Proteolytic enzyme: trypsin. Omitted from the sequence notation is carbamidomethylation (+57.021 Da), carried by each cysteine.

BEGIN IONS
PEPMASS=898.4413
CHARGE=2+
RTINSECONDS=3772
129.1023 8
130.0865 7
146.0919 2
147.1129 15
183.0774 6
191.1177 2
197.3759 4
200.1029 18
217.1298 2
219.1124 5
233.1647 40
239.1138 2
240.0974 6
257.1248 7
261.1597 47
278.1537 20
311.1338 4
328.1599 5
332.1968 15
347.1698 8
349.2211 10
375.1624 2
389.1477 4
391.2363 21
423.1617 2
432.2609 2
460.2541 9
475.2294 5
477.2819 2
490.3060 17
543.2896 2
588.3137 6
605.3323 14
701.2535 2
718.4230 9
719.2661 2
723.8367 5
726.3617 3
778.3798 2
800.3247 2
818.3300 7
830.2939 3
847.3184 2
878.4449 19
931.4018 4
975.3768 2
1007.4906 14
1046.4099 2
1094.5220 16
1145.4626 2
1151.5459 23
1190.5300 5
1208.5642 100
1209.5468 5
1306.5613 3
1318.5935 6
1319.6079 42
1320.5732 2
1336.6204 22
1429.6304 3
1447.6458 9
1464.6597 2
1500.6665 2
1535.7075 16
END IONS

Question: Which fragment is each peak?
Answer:
* 147.1129 = y1
* 278.1537 = y2
* 391.2363 = y3
* 490.3060 = y4
* 605.3323 = y5
* 718.4230 = y6
* 878.4449 = y7
* 1007.4906 = y8
* 1094.5220 = y9
* 1151.5459 = y10
* 1208.5642 = y11
* 1336.6204 = y12
* 1535.7075 = y14
* 261.1597 = b2
* 332.1968 = b3
* 460.2541 = b4
* 588.3137 = b5
* 1306.5613 = b12
* 129.1023 = y1-H2O
* 130.0865 = y1-NH3
* 1319.6079 = y12-NH3
* 1447.6458 = y13-NH3
* 723.8367 = y13-H2O^2+
* 233.1647 = a2
* 432.2609 = a4
* 191.1177 = int FA-CO
* 200.1029 = int AQ
* 219.1124 = int FA
* 257.1248 = int QQ
* 328.1599 = int AQQ
* 347.1698 = int FAQ
* 389.1477 = int CLD
* 475.2294 = int FAQQ

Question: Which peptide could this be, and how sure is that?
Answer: IFAQQGGSECLDVLMK (prob. 99%)

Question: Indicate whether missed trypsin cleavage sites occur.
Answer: None.

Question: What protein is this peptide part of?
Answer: Actin-related protein 2/3 complex subunit 5 (SMACR_09493, A0A8S8Z9M2), residues 230 to 245.

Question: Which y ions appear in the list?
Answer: y1, y2, y3, y4, y5, y6, y7, y8, y9, y10, y11, y12 and y14.

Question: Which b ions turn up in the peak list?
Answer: b2, b3, b4, b5 and b12.